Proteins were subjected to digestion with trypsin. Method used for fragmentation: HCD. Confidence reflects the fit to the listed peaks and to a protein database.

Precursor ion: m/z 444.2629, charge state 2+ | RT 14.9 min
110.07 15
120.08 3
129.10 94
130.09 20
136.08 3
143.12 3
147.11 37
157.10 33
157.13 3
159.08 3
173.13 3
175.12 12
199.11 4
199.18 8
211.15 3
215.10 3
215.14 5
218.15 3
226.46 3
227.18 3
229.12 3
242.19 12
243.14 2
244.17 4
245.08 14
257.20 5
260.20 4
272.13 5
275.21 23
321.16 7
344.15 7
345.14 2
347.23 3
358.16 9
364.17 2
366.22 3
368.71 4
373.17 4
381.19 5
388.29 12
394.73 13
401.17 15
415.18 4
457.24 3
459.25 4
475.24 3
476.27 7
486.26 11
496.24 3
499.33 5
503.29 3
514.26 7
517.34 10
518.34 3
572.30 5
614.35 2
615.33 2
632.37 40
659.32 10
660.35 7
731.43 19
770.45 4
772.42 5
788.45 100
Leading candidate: VGVDELKK [0.99]
Chemical formula: C39H70N10O13; Calculated monoisotopic mass: 886.5124 Da; Precursor error: -1.3 ppm; Intensity explained: 74%; Backbone bonds with an ion: 7 of 7; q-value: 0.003; Measured neutral mass: 886.511 Da; Residues the ladder does not order: none
Peak assignments: 147.11 is y1 | 275.21 is y2 | 388.29 is y3 | 517.34 is y4 | 632.37 is y5 | 731.43 is y6 | 366.22 is y6(2+) | 788.45 is y7 | 394.73 is y7(2+) | 157.10 is b2 | 130.09 is y1-NH3 | 257.20 is y2-H2O | 499.33 is y4-H2O | 614.35 is y5-H2O | 770.45 is y7-H2O | 129.10 is a2 | 215.10 is internal VD | 215.14 is internal EL-CO | 242.19 is internal LK | 243.14 is internal EL | 245.08 is internal DE | 272.13 is internal GVD | 344.15 is internal VDE | 358.16 is internal DEL | 401.17 is internal GVDE | 486.26 is internal DELK